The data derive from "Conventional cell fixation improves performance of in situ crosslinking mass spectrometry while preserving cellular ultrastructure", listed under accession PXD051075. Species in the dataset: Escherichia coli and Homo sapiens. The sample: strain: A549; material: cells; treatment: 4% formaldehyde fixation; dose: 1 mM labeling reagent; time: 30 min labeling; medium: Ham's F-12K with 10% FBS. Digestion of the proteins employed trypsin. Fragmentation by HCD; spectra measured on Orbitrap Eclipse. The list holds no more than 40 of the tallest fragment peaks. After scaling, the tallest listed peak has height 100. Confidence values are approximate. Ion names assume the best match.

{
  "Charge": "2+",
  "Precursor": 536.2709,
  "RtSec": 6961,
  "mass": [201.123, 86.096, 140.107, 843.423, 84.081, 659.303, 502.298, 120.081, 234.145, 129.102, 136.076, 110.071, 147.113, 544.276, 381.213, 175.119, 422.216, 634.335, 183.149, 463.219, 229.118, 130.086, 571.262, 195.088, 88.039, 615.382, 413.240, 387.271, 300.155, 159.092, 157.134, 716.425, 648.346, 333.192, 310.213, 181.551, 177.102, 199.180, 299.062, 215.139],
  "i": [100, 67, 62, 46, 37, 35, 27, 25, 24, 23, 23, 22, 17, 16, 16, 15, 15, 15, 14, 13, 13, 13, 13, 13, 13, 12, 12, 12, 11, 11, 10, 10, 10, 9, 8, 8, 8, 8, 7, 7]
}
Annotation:
147.11 → y1
234.15 → y2
381.21 → y3
544.28 → y4
659.30 → y5
843.42 → y6
422.22 → y6^2
229.12 → b2
413.24 → b3
463.22 → b7^2
129.10 → y1-H2O
130.09 → y1-NH3
88.04 → a1
201.12 → a2
300.16 → int K[Propionyl]D
84.08 → imm(K-NH3)
86.10 → imm(L/I)
120.08 → imm(F)
136.08 → imm(Y)
Proposed sequence: DLK[Propionyl]DYFSK
Estimated probability: 90%
Formula: C50H74N10O16
Precursor mass error: -1.1 ppm
Bond coverage: 6 of 7
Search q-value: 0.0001
From protein: Heterogeneous nuclear ribonucleoprotein D0 (HNRNPD, Q14103)
Order not fixed by the main ion series: D1-L2